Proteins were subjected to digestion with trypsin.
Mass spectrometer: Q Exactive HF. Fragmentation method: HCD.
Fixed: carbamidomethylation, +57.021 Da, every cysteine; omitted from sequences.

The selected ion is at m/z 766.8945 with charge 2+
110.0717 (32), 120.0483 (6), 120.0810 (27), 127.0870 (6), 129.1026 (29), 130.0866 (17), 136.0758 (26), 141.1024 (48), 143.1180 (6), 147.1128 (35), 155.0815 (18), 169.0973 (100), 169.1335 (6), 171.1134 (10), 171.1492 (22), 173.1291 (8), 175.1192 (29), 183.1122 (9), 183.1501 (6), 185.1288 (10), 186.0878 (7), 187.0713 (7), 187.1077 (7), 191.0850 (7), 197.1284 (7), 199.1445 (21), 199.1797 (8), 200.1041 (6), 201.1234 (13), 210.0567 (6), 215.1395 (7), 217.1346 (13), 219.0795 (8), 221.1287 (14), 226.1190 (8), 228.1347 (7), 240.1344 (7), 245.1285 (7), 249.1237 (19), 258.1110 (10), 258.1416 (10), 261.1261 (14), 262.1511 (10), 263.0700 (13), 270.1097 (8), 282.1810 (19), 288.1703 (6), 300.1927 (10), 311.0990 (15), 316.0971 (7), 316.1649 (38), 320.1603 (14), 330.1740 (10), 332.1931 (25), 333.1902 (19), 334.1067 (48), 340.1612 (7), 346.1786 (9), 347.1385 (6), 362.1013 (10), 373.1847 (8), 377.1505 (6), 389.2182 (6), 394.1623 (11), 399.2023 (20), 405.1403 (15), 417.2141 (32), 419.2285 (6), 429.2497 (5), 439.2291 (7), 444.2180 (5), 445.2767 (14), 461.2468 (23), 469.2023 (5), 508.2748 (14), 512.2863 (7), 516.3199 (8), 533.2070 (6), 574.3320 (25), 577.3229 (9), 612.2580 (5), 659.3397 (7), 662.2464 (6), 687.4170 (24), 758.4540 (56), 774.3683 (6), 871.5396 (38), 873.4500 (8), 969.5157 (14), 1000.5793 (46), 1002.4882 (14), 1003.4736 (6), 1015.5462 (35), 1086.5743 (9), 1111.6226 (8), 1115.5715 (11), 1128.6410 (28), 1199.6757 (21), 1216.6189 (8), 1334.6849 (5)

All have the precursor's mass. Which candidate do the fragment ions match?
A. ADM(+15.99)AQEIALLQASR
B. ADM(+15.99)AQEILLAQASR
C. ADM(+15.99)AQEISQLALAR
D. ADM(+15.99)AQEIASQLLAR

A: ADM(+15.99)AQEIALLQASR.

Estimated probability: 99%
Interpreted peaks:
175.12,y1
187.07,b2
245.13,y2-17
262.15,y2
270.11,b3-64
316.10,b3-18
316.16,y3-17
333.19,y3
334.11,b3
347.14,M(+15.99)AQ internal
377.15,a4
405.14,b4
444.22,y4-17
461.25,y4
469.20,b5-64
533.21,b5
574.33,y5
662.25,b6
687.42,y6
758.45,y7
871.54,y8
1000.58,y9
1111.62,y10-17
1128.64,y10
1199.68,y11